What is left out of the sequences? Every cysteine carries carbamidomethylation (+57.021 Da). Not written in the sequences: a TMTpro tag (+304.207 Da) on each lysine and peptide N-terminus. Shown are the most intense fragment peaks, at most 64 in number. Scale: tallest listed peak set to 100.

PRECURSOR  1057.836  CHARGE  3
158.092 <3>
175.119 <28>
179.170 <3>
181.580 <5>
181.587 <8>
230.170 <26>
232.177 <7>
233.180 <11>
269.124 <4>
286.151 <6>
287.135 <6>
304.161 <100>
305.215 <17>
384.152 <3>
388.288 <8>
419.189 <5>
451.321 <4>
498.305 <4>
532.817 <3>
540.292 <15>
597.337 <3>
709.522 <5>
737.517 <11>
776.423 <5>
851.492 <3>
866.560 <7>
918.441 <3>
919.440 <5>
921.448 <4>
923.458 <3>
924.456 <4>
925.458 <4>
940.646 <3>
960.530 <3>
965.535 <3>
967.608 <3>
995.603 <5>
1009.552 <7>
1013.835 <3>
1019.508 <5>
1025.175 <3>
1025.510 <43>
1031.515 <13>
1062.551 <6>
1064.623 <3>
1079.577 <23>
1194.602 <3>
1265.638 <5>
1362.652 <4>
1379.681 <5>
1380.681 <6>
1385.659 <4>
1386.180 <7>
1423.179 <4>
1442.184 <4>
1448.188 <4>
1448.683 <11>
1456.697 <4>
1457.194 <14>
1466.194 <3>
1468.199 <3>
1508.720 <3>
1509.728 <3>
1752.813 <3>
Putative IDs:
1. KEES[+79.9663]EENEENADNNKDER (0.99)
Chemical formula: C107[13C]21H207N30[15N]6O54P
Explained intensity: 55%
Bond coverage: 13 of 17
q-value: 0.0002
Peak annotations: {"y_2": 304.161, "y_1": 175.119, "y_6": 1079.577, "cleaved tag": 305.215, "y_6^2": 540.292, "b_1": 737.517, "b_2": 866.560, "y_2-H2O": 286.151, "y_6-NH3": 1062.551, "y_2-NH3": 287.135, "y_9 isotope": 1380.681, "y_8": 1265.638, "y_9": 1379.681, "a_1": 709.522, "y_3": 419.189, "internal-DNNK": 776.423, "b_3": 995.603, "b_3^2": 498.305, "y_9-NH3": 1362.652, "y_5": 965.535, "b_4-H3PO4": 1064.623, "y_7": 1194.602, "a_3": 967.608, "y_4": 851.492, "y_10 isotope": 1509.728, "b_4-H3PO4^2": 532.817, "p-H3PO4^3": 1025.175, "y_1-NH3": 158.092, "y_10": 1508.720, "b_5-H3PO4^2": 597.337}

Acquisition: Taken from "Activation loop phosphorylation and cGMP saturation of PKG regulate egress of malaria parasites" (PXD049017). The material is from Plasmodium falciparum 3D7. Sample details: strain: 3D7; material: schizonts; treatment: compound 2 for 2 h then washout for 15 min; extract: phosphopeptides (SMOAC TiO2 and Fe-NTA), high pH reversed-phase fraction; tmt mix: PKG-GFP control, pkg T695A and pkg T695E lines (rapamycin treated), 3 biological x 2 technical replicates; fraction: 4. Protease: trypsin. Which instrument and fragmentation? Orbitrap Eclipse and HCD.